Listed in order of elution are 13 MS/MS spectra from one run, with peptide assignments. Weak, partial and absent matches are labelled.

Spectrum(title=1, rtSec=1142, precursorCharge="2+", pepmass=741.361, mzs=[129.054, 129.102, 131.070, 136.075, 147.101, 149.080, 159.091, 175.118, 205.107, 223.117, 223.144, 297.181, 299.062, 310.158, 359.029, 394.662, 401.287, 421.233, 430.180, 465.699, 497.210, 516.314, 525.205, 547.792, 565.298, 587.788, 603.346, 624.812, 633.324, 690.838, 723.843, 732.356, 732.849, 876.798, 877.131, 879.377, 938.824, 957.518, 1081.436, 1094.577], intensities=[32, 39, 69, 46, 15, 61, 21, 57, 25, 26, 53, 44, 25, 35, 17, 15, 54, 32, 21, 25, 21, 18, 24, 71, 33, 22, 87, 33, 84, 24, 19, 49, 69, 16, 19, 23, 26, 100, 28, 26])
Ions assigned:
ion	m/z
y_1	175.118
y_3	401.287
a_5	497.210
y_4	516.314
b_5	525.205
y_7 2+	547.792
y_5	603.346
y_9-NH3 2+	624.812
y_9 2+	633.324
y_10 2+	690.838
p-H2O 2+	732.356
p-NH3 2+	732.849
b_6	879.377
y_6	957.518
b_8	1081.436
y_7	1094.577
Proposed peptide: TDGNHK[Biotin]SDLLR, 90%
Mods: biotinylation on K6; Elemental formula: C61H100N20O21S; Monoisotopic mass: 1480.7093 Da; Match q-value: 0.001; Protein: GH05942p (DmTOM1, Q9VSZ1); Species: Drosophila melanogaster; Order taken from the database: G3-N4

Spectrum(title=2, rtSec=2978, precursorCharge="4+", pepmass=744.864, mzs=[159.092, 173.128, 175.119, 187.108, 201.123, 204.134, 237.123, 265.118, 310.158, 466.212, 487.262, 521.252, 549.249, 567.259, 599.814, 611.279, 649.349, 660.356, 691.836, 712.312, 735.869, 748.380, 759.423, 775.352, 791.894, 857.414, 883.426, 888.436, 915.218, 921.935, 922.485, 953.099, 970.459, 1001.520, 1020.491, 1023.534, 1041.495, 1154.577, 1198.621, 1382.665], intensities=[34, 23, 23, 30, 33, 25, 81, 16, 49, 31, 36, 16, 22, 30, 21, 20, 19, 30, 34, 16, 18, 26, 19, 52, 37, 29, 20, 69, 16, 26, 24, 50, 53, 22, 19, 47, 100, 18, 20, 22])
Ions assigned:
ion	m/z
W immonium	159.092
SI-CO internal	173.128
y_1	175.119
SI internal	201.123
a_2	237.123
b_2	265.118
y_10 2+	521.252
y_5	611.279
y_13 2+	691.836
y_14 2+	748.380
y_15 2+	791.894
y_16 2+	857.414
y_8	883.426
y_17 2+	921.935
y_9	970.459
b_8	1020.491
y_10	1041.495
y_11	1154.577
y_13	1382.665
Proposed peptide: TYQNQAKWLEMSINNIASSGKFSSDR with an M+1 precursor, 99%
Mods: none; Elemental formula: C128H199N37O43S; Monoisotopic mass: 2974.4243 Da; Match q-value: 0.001; Protein: Glycogen phosphorylase (Glyp, Q9XTL9); Species: Drosophila melanogaster; Order taken from the database: T1-Y2, Q3-W8, S19-K21, F22-D25

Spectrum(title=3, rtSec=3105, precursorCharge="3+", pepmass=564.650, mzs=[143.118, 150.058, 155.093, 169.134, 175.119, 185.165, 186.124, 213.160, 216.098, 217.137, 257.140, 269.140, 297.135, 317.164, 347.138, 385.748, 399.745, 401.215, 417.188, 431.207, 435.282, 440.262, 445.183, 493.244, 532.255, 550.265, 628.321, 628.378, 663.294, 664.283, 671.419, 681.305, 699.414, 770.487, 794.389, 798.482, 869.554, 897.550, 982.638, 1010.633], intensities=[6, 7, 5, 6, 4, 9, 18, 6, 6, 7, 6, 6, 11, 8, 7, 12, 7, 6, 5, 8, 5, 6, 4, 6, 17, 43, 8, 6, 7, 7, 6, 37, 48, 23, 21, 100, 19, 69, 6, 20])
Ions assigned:
ion	m/z
y_1	175.119
y_4	440.262
y_6	628.321
Proposed peptide: LK[Biotin]EIQILGMPPAR, 25%

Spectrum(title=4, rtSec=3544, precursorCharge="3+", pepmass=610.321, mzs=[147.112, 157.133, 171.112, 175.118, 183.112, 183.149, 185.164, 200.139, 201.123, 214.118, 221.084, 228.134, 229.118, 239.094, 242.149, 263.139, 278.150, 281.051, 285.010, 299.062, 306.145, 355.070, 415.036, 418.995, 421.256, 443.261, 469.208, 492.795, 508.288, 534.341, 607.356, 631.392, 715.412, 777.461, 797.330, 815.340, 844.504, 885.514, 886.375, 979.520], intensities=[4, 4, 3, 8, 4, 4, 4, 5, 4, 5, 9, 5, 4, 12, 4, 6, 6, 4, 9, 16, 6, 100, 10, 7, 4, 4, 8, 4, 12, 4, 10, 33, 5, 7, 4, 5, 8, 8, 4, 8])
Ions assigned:
ion	m/z
y_1	175.118
GAV internal	228.134
a_2	278.150
b_2	306.145
y_3	421.256
b_3	469.208
y_4	534.341
y_5	631.392
b_7-H2O	797.330
b_7	815.340
y_7	844.504
b_8	886.375
Proposed peptide: [Carbamidomethyl]-TFYMSAGAVNVPIVFR, 70%

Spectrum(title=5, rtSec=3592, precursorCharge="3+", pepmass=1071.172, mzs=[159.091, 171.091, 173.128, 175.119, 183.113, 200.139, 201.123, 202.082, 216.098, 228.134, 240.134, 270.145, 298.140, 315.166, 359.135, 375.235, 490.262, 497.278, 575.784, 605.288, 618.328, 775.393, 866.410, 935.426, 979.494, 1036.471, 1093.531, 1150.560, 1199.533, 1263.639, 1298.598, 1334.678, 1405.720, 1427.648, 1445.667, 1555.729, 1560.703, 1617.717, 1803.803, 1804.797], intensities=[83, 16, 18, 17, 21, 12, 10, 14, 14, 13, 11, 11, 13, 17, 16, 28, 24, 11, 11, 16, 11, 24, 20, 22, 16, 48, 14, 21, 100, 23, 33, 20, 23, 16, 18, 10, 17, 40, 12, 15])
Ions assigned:
ion	m/z
W immonium	159.091
SL-CO internal	173.128
y_1	175.119
SL-H2O internal	183.113
IN-CO internal	200.139
SL internal	201.123
GTG internal	216.098
IN internal	228.134
WGD internal	359.135
y_3	375.235
y_4	490.262
b_12 2+	575.784
y_5	605.288
y_7	775.393
b_9	866.410
y_8	935.426
b_10	979.494
y_9	1036.471
b_11	1093.531
b_12	1150.560
y_10	1199.533
b_13	1263.639
y_11	1298.598
b_14	1334.678
b_15	1405.720
y_12-H2O	1427.648
y_12	1445.667
y_13	1560.703
y_14	1617.717
y_15	1803.803
y_15 13C	1804.797
Proposed peptide: ITGTGHGNQINGIAAWGDFVYTC[Carbamidomethyl]GIDDSLR with an M+3 precursor, 90%
Mods: carbamidomethylation on C23; Elemental formula: C139H210N40O46S; Monoisotopic mass: 3207.5044 Da; Order taken from the database: I1-Q9, G24-I25, S28-L29

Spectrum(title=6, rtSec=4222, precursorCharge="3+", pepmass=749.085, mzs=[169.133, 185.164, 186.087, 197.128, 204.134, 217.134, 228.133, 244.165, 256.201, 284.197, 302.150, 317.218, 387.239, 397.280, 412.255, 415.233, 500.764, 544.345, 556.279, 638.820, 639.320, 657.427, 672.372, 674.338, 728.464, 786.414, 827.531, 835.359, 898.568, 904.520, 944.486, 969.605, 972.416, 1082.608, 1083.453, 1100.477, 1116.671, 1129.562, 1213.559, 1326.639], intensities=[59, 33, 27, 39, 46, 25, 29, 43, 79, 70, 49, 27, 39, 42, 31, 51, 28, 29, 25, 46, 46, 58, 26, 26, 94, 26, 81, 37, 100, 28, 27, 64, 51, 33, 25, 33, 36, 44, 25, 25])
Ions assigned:
ion	m/z
QG internal	186.087
y_2	204.134
LN internal	228.133
a_2	256.201
b_2	284.197
y_3	317.218
b_3	397.280
ALNL internal	412.255
y_5	544.345
y_6	657.427
b_5	672.372
y_7	728.464
b_7	786.414
y_8	827.531
y_9	898.568
b_9	944.486
y_10	969.605
y_11	1116.671
b_11	1129.562
Proposed peptide: [Carbamidomethyl]-ILLM[Oxidation]QGGGTGQFAAVALNLIGK, 65%

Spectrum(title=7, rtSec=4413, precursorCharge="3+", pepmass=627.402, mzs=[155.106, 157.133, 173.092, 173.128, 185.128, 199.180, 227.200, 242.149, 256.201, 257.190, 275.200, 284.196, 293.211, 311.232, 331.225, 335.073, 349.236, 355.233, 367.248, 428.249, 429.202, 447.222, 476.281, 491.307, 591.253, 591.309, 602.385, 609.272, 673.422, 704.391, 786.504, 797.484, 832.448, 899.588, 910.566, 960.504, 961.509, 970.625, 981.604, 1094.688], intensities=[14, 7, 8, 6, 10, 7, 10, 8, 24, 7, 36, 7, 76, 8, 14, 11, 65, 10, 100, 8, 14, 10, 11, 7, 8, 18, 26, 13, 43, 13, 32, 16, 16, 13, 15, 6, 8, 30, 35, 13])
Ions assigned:
ion	m/z
b_2	242.149
LGL internal	284.196
b_3	355.233
b_10 2+	491.307
y_6	602.385
y_7	673.422
y_8	786.504
b_8	797.484
y_9	899.588
b_9	910.566
y_10	970.625
b_10	981.604
b_11	1094.688
Proposed peptide: [Carbamidomethyl]-ALLSKGLGLAIIAGSVLVK, 35%

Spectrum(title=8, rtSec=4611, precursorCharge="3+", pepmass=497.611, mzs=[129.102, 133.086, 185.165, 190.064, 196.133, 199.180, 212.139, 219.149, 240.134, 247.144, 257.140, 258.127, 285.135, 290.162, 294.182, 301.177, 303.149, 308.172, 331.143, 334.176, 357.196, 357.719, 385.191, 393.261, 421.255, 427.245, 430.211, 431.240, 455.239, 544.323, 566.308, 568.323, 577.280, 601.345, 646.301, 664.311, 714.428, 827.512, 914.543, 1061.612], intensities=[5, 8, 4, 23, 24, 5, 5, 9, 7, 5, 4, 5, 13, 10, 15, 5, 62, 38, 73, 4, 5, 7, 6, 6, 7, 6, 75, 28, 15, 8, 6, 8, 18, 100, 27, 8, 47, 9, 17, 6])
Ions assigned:
ion	m/z
y_1-H2O	129.102
a_1	190.064
VF-CO internal	219.149
VF internal	247.144
HF-CO internal	257.140
HF internal	285.135
y_2	294.182
y_5 2+	301.177
a_2	303.149
GLH internal	308.172
b_2	331.143
VFS internal	334.176
y_6 2+	357.719
IGLH internal	421.255
b_3	430.211
y_3	431.240
GLHF internal	455.239
y_4	544.323
b_4	577.280
y_5	601.345
b_5-H2O	646.301
b_5	664.311
y_6	714.428
y_7	827.512
y_8	914.543
y_9	1061.612
Proposed peptide: [Carbamidomethyl]-C[Carbamidomethyl]LVFSLIGLHFK, 75%

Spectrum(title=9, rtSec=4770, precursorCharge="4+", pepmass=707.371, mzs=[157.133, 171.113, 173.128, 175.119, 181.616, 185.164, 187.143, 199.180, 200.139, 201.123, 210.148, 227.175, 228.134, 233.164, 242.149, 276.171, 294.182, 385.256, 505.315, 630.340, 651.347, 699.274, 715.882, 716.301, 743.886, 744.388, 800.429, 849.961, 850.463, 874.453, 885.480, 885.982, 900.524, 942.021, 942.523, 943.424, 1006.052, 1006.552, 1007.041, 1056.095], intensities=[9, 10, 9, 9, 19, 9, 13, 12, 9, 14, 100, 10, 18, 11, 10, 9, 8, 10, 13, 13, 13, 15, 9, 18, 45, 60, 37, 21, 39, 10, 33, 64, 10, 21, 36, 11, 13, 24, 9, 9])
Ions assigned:
ion	m/z
y_1	175.119
y_11 2+	651.347
b_7-NH3	699.274
y_12 2+	715.882
b_7	716.301
y_13 2+	744.388
y_15 2+	850.463
y_16 2+	885.982
y_17 2+	942.523
b_9	943.424
y_18 2+	1006.552
y_19 2+	1056.095
Proposed peptide: DC[Carbamidomethyl]GNVGLVQIAVLGQ[Deamidated]TIFGNRMHGLR, 60% or DC[Carbamidomethyl]GNVGLVQIAVLGQTIFGNRMHGLR with an M+1 precursor, 5% or DC[Carbamidomethyl]GNVGLVQIAVLGQTIFGN[Deamidated]RMHGLR, 5%

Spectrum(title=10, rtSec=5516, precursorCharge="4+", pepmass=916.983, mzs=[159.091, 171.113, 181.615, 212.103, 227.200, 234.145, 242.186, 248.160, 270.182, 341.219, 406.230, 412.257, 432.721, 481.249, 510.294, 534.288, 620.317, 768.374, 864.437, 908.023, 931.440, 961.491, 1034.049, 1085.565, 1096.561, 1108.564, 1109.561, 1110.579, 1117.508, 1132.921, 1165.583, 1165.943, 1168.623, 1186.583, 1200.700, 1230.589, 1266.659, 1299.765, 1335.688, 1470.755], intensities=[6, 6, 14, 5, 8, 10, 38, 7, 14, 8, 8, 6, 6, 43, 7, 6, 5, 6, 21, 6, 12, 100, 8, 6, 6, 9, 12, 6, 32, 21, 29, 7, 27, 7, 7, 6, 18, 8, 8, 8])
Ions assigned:
ion	m/z
b_1	171.113
a_2	242.186
y_2	248.160
b_2	270.182
b_3	341.219
b_4	412.257
y_4	510.294
y_6	768.374
y_7	931.440
y_9	1117.508
y_32 3+	1165.583
b_22 2+	1168.623
y_10	1230.589
Proposed peptide: [Carbamidomethyl]-IVAALTAQASKLALTSRAFYSDVLGEYEEYVTK, 40%

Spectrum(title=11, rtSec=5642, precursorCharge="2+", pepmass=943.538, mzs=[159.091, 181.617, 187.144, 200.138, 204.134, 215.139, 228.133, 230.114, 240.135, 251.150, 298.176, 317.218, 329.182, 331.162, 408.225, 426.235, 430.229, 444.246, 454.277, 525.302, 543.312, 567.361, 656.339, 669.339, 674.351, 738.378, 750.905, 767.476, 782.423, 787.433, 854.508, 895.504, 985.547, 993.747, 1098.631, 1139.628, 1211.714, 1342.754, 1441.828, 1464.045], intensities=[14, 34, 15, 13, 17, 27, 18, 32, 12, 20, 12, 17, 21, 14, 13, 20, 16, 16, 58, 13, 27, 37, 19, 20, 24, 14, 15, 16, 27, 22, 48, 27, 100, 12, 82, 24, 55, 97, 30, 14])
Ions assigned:
ion	m/z
a_2	187.144
QV-CO internal	200.138
y_2	204.134
b_2	215.139
QV internal	228.133
TQ internal	230.114
LH internal	251.150
b_3-H2O	298.176
y_3	317.218
TQV internal	329.182
TTQ internal	331.162
b_4-H2O	426.235
TTQV internal	430.229
b_4	444.246
y_4	454.277
b_5-H2O	525.302
b_5	543.312
y_5	567.361
b_6-H2O	656.339
b_6	674.351
y_7	767.476
b_7	787.433
y_8	854.508
y_9	985.547
y_10	1098.631
y_11	1211.714
y_12	1342.754
y_13	1441.828
Proposed peptide: LTTQVMLIMSSILHLGK with an M+1 precursor, 99%
Mods: none; Elemental formula: C84H149N21O23S2; Monoisotopic mass: 1884.0577 Da; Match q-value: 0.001; Protein: Coatomer subunit beta (betaCOP, P45437); Species: Drosophila melanogaster; Order taken from the database: L1-T2, T3-Q4, S11-I12, G16-K17

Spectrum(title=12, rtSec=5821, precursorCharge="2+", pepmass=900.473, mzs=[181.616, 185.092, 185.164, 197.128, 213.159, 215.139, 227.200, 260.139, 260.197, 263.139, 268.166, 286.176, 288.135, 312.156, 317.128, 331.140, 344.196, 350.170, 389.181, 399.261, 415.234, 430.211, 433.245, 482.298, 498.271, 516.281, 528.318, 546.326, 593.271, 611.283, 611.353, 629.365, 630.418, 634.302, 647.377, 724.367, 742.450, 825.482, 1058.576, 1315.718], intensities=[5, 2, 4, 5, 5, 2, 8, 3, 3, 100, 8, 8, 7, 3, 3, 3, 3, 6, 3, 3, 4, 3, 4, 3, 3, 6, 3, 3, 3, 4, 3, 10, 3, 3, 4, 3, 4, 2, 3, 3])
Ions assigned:
ion	m/z
SP internal	185.092
VL-CO internal	185.164
b_2-H2O	197.128
VL internal	213.159
b_2	215.139
y_2	263.139
b_3-H2O	268.166
b_3	286.176
GC[Carbamidomethyl]V internal	317.128
y_3	350.170
y_4-H2O	389.181
b_4	399.261
IGC[Carbamidomethyl]V internal	430.211
TALF internal	433.245
b_5-H2O	528.318
b_5	546.326
y_6-H2O	593.271
y_6	611.283
b_6-H2O	629.365
b_6	647.377
y_7	724.367
b_7-H2O	742.450
b_10-H2O	1058.576
Proposed peptide: ITALFTIGC[Carbamidomethyl]VLGFGSPF, 99%
Mods: carbamidomethylation on C9; Elemental formula: C86H130N18O22S; Monoisotopic mass: 1798.9328 Da; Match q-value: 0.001; Protein: Cytochrome c oxidase subunit 7C, mitochondrial (COX7C, Q7JW00); Species: Drosophila melanogaster; Order taken from the database: I1-T2, I7-V10, G12-G14, P16-F17

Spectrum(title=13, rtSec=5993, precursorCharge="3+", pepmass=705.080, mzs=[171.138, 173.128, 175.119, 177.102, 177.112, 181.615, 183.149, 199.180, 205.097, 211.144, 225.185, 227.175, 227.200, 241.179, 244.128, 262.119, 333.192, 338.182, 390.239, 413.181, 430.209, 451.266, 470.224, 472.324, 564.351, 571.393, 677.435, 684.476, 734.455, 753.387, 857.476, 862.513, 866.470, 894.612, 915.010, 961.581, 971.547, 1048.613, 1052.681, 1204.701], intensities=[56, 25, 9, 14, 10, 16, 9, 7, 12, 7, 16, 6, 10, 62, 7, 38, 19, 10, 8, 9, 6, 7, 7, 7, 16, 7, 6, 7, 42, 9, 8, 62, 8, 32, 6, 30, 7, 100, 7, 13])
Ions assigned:
ion	m/z
y_1	175.119
a_2	199.180
b_2	227.175
b_3	390.239
y_4	472.324
y_5	571.393
y_6	684.476
y_8	894.612
y_10	1052.681
Proposed peptide: LLYLVPAC[Carbamidomethyl]MGTPLLVALIR, 90%
Mods: carbamidomethylation on C8; Elemental formula: C99H169N23O23S2; Monoisotopic mass: 2112.2203 Da; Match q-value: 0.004; Protein: Signal peptide peptidase (spp, A7KX19); Species: Drosophila melanogaster; Order taken from the database: L4-M9, G10-T11, P12-L13, A16-I18

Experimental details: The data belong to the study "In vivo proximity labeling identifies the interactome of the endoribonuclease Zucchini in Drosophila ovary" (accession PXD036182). The sample material stems from Drosophila melanogaster. Enzyme: trypsin. The fragmentation method was HCD, and the measurements were made on Orbitrap Eclipse.